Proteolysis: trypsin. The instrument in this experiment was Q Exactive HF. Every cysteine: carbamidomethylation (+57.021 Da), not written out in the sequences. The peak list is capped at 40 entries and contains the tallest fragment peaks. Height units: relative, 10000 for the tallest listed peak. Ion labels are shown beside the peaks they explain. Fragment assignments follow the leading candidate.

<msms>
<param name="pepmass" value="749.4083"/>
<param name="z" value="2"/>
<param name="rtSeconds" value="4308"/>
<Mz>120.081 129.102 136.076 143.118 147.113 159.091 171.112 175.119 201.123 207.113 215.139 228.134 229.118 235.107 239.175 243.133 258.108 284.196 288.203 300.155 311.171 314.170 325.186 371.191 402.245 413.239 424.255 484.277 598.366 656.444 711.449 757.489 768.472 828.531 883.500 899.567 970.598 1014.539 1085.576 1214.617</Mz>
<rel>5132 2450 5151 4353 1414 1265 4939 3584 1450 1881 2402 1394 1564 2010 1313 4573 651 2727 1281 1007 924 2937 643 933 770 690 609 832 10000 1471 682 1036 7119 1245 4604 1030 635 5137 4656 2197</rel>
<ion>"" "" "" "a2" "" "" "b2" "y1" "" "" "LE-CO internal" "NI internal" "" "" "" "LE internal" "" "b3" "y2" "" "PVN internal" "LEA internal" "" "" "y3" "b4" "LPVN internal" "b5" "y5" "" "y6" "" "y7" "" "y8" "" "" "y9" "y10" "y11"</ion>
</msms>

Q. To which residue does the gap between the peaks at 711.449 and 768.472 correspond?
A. Gap: 57.023 | Match: glycine (G) | Residue mass: 57.021

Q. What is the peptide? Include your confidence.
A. GILEAMDGLPVNIR
Confidence: almost certain

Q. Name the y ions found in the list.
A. y1, y2, y3, y5, y6, y7, y8, y9, y10 and y11.

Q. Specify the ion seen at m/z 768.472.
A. The peak at m/z 768.472 belongs to y7, i.e. the last 7 residues (GLPVNIR), charge 1+.

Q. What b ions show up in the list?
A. b2, b3, b4 and b5.